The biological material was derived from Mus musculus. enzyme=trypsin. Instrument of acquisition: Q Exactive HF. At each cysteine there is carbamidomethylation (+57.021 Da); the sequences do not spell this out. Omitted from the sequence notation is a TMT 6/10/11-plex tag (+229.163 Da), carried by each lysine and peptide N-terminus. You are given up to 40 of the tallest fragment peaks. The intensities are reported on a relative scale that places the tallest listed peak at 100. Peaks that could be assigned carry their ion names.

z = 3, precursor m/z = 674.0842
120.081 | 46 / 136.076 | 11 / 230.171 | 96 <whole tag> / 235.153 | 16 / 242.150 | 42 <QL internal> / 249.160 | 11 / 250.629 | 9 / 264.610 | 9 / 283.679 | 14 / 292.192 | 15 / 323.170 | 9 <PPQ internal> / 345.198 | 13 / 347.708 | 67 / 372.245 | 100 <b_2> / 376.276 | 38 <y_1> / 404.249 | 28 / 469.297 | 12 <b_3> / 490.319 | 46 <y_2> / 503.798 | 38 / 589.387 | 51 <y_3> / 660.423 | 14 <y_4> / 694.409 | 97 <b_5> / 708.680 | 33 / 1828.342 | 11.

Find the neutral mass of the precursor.
The expression (m/z − 1.00728) × 3 evaluates to 2019.231 Da.

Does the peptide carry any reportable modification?
No, none.

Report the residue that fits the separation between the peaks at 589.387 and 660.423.
The spacing of 71.036 matches alanine (A), whose residue mass is 71.037.

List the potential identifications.
AAPPQLQALLQAVNK
Estimated confidence: secure
Other candidates: none close

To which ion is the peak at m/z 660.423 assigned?
Peak at m/z 660.423, assigned y_4: the last 4 residues (AVNK), charge 1+.

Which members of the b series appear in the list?
b2, b3 and b5.

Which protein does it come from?
Peroxisomal membrane protein 4 (Pxmp4, Q9JJW0), residues 2 to 16.